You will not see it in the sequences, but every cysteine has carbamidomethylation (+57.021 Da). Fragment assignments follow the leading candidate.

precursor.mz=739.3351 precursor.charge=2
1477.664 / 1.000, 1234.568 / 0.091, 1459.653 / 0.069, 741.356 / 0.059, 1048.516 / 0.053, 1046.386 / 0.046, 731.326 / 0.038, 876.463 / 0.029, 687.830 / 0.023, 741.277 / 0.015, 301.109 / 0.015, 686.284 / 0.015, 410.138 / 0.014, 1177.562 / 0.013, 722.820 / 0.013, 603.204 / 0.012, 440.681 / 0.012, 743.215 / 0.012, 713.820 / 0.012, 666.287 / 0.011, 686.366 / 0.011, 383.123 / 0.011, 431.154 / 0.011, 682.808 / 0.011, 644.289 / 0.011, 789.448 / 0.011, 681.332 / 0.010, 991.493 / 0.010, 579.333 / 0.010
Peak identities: 789.448: y6; 876.463: y7; 991.493: y8; 1048.516: y9; 1177.562: y10; 1234.568: y11; 301.109: b3; 1046.386: b10; 666.287: b12++; 1477.664: prec
Peptide call: NEGEGDSEEVK(hib)AK (probable)
PTMs: hydroxyisobutyrylation on K11
Chemical formula: C59H96N16O28
Precursor error: -1.6 ppm
Explained intensity: 78%
Protein: CAAX prenyl protease 1 homolog (Zmpste24, Q80W54)
Position in protein: 304-316
Observed mass: 1476.656 Da
Order not shown by the fragments: N1-E2, E8-V10, K11-A12

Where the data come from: The sample was sourced from Mus musculus. The sample: material: kidney. Cleavage enzyme: trypsin. Instrument used: timsTOF Pro. The peak lists were processed by MaxQuant, which moves fragments of known charge to their 1+ m/z.